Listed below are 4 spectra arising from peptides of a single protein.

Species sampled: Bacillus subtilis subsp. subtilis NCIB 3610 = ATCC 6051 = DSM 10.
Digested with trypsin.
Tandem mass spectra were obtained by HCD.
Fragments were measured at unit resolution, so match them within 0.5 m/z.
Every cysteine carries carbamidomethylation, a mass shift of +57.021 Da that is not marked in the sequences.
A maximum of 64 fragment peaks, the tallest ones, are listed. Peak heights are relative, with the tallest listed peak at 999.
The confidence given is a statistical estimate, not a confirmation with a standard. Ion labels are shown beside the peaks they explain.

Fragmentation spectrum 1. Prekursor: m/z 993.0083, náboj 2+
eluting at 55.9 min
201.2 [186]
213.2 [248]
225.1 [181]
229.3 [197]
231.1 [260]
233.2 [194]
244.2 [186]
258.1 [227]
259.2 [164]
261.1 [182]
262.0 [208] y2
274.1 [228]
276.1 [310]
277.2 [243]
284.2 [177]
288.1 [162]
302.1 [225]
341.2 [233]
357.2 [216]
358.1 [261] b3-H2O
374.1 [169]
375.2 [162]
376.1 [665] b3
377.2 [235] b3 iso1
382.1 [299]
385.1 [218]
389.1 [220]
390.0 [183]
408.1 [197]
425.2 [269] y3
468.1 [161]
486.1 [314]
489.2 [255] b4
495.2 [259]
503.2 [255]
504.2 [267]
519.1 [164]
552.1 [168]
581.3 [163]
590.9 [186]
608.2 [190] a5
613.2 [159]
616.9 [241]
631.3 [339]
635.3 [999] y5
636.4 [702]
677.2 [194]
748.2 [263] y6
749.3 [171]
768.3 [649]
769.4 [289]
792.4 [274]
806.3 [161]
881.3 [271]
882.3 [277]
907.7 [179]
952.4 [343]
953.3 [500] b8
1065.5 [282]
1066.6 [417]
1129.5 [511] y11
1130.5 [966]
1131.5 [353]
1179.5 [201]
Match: VEM[+15.9949]IFGYPGGAVLPIYDK, probability 99%

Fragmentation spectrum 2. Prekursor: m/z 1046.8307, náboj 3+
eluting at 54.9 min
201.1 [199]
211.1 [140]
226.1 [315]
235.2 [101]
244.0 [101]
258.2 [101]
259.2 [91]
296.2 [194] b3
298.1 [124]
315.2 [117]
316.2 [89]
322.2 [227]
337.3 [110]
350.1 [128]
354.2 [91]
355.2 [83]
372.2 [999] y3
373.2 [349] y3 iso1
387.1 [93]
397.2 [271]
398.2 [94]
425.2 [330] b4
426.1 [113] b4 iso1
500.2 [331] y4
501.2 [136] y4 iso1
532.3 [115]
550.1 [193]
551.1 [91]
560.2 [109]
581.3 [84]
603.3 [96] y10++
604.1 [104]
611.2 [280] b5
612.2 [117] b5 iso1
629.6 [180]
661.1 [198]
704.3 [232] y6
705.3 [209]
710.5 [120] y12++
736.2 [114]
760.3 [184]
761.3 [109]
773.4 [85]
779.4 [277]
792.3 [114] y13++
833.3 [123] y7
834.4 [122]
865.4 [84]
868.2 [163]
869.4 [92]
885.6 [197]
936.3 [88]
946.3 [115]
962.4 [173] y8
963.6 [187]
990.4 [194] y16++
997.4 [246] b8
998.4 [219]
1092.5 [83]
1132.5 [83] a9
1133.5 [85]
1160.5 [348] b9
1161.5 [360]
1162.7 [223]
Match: [-17.0265]-QLAEWKEEYPLWYVDNEEEGFKPQK, probability 99%

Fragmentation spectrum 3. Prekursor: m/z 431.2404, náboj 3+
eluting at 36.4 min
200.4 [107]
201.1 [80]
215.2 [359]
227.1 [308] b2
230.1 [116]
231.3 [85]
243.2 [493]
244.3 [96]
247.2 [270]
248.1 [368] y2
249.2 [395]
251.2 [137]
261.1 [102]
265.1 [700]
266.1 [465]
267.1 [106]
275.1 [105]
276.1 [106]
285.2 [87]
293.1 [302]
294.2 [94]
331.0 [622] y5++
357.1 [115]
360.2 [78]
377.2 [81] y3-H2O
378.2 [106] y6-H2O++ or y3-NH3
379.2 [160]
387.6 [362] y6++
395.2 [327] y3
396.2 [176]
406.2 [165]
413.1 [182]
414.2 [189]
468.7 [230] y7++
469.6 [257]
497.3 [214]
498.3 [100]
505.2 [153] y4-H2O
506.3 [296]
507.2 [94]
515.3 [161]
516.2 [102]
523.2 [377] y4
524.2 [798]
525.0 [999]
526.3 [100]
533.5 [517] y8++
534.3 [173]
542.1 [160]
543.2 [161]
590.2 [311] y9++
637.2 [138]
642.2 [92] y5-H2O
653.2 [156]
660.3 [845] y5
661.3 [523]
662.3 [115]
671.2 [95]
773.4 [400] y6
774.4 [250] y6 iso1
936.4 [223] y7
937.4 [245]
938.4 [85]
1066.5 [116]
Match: LIEYIHQFTK, probability 99%

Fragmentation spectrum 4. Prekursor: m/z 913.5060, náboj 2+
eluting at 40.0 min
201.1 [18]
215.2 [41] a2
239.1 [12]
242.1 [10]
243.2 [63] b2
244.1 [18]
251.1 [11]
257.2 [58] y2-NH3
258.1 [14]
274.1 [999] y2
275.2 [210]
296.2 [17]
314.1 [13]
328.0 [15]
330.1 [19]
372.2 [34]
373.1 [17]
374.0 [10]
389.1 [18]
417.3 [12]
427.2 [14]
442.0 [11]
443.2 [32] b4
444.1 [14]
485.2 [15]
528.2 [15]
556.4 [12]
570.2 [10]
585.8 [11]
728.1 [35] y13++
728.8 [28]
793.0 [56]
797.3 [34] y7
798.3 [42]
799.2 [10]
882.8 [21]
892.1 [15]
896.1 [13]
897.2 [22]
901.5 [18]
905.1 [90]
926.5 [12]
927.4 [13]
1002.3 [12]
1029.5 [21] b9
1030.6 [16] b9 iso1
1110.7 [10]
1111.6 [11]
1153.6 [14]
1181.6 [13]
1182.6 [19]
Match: LEEALTSREPVVIDVR, probability 99%

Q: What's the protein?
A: Acetolactate synthase large subunit (ilvB, P37251).

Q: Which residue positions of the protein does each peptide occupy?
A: VEMIFGYPGGAVLPIYDK (33-50), QLAEWKEEYPLWYVDNEEEGFKPQK (358-382), LIEYIHQFTK (383-392), LEEALTSREPVVIDVR (534-549).

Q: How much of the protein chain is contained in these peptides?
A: 69 out of 574 residues (12%).